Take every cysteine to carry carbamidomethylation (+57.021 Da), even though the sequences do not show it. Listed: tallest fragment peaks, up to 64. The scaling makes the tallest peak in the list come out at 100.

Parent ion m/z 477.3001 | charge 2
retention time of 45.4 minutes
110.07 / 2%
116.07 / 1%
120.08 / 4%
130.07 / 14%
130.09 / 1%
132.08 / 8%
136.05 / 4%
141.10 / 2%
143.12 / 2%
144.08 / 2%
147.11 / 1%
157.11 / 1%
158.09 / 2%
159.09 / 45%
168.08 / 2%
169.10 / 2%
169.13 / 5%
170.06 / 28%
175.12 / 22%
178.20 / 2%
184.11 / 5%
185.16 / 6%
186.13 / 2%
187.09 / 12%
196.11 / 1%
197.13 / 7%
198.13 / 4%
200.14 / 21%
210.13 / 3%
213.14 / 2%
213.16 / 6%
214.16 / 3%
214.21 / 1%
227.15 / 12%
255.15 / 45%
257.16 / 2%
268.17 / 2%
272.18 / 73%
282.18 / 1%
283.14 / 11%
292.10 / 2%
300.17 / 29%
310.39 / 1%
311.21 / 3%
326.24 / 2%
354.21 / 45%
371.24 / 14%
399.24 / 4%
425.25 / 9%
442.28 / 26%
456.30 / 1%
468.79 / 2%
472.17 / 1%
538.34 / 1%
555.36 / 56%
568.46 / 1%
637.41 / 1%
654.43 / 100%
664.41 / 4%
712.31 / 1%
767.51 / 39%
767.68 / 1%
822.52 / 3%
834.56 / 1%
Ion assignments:
175.12 y1 +R
371.24 y3 +PV
442.28 y4 +A
555.36 y5 +L
654.43 y6 +V
767.51 y7 +L
300.17 b2 +WL
399.24 b3 +V
157.11 y1-H2O
158.09 y1-NH3
257.16 y2-NH3
354.21 y3-NH3
425.25 y4-NH3
272.18 a2
468.79 precursor-NH3^2
141.10 AP-CO internal
169.10 AP internal
169.13 PV-CO internal
185.16 LV-CO internal
197.13 PV internal
213.16 LV internal
268.17 APV internal
282.18 LAP internal
326.24 LVL internal
159.09 immonium W
Sequence: WLVLAPVR
Confidence: 99%
Formula: C47H76N12O9
Explained intensity: 70%
Backbone bonds with an ion: 6 of 7
Order not fixed by the main ion series: P6-V7

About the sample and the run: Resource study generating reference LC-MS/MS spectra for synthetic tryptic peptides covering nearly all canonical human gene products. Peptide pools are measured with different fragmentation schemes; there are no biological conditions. The sample: run type: standard. Fragmentation technique: HCD. Sample: chemically synthesised peptides.